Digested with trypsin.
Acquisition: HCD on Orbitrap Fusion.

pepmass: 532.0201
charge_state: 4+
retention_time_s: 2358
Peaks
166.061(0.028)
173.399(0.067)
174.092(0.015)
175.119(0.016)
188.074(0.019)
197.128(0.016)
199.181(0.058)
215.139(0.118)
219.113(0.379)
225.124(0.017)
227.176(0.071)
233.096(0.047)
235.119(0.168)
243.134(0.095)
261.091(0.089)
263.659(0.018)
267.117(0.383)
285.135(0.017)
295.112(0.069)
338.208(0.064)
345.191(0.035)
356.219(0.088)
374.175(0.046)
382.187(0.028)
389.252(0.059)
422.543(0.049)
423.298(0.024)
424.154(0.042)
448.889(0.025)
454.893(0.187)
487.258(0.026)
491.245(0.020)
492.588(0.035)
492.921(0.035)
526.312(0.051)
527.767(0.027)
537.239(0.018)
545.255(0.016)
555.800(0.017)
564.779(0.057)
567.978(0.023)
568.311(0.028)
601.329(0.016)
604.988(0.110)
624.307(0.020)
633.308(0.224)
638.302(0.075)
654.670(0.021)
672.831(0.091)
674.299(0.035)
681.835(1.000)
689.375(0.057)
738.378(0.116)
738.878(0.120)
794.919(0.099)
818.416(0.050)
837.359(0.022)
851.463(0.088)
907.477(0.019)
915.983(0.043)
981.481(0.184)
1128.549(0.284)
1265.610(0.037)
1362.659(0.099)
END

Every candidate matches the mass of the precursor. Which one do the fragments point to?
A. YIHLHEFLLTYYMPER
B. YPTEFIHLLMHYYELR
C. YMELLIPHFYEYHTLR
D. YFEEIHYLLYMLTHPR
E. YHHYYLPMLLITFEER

C = YMELLIPHFYEYHTLR. Per candidate, the matched b and y ions number 2 for A, 2 for B, 27 for C, 2 for D and 3 for E.

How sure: 99%
Explained peaks:
* 175.119 = y(1)
* 197.128 = int. TL-H2O
* 199.181 = int. LL-CO
* 215.139 = int. TL
* 225.124 = int. EL-H2O
* 227.176 = int. LL
* 233.096 = int. ME-CO
* 235.119 = int. PH
* 243.134 = int. EL
* 261.091 = int. ME
* 263.659 = y(4)^2
* 267.117 = a(2)
* 285.135 = int. HF
* 295.112 = b(2)
* 338.208 = int. ELL-H2O
* 345.191 = y(5)^2
* 356.219 = int. ELL
* 374.175 = int. MEL
* 382.187 = int. PHF
* 389.252 = y(3)
* 422.543 = y(9)^3
* 424.154 = b(3)
* 454.893 = y(10)^3
* 487.258 = int. MELL
* 491.245 = y(7)^2
* 492.588 = y(11)^3
* 492.921 = y(11)^3+i
* 526.312 = y(4)
* 527.767 = prec-NH3^4
* 537.239 = b(4)
* 545.255 = int. PHFY
* 564.779 = y(8)^2
* 567.978 = y(13)^3
* 568.311 = y(13)^3+i
* 624.307 = y(9)-H2O^2
* 633.308 = y(9)^2
* 654.670 = y(15)^3
* 672.831 = y(10)-H2O^2
* 674.299 = int. PHFYE
* 681.835 = y(10)^2
* 689.375 = y(5)
* 738.378 = y(11)^2
* 738.878 = y(11)^2+i
* 794.919 = y(12)^2
* 818.416 = y(6)
* 837.359 = int. PHFYEY
* 851.463 = y(13)^2
* 907.477 = y(14)-NH3^2
* 915.983 = y(14)^2
* 981.481 = y(7)
* 1128.549 = y(8)
* 1265.610 = y(9)
* 1362.659 = y(10)